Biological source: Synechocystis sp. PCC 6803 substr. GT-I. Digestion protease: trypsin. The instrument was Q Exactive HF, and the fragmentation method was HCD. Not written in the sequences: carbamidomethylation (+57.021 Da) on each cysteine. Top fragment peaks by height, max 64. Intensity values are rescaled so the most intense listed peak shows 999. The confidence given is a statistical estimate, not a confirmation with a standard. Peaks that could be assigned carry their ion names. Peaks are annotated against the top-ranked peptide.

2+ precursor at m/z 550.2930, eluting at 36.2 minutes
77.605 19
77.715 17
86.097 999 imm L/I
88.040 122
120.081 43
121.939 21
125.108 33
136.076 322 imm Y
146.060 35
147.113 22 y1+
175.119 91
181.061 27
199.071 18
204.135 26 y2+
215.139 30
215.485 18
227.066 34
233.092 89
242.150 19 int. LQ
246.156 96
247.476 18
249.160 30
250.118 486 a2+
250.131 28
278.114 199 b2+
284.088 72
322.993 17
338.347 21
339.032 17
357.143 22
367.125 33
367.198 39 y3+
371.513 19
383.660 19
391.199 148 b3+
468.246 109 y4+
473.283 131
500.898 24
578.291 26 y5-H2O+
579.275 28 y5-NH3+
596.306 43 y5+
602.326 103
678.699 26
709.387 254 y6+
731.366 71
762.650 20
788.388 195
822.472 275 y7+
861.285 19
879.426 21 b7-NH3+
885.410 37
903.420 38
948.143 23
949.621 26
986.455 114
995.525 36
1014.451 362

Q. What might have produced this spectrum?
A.
  NYLLQTYGK (prob. 99%)